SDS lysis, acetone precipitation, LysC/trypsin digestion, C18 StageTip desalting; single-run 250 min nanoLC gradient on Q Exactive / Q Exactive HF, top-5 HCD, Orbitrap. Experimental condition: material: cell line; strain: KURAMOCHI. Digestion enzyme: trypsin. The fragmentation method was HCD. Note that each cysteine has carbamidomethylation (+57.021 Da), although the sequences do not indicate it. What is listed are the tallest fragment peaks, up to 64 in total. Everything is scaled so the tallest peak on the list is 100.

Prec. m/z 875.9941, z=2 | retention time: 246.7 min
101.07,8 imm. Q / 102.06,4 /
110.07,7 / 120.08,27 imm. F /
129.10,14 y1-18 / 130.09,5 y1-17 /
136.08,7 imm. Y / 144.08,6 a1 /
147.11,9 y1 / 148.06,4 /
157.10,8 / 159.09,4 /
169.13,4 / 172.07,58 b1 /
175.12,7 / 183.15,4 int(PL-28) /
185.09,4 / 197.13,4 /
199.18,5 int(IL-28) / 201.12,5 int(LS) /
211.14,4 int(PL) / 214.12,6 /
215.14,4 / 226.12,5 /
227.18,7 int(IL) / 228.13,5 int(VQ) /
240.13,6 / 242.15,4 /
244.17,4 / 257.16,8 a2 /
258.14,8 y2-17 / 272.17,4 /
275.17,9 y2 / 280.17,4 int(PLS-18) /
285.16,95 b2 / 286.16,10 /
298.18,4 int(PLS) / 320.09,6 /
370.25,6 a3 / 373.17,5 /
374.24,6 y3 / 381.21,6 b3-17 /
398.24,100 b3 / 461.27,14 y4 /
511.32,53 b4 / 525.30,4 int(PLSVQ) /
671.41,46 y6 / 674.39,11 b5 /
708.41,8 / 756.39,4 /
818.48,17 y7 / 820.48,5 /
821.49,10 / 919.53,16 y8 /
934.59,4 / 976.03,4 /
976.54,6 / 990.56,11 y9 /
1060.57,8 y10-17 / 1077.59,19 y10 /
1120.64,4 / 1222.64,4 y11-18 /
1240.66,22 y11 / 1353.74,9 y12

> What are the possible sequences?
[+43.0058]-QILLYSATFPLSVQK
Match confidence: firm, 99%
Competing matches: none close

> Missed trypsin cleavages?
Missed sites: 0.

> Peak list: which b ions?
b1, b2, b3, b4 and b5.

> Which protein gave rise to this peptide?
Probable ATP-dependent RNA helicase DDX6 (DDX6, P26196), residues 272 to 286.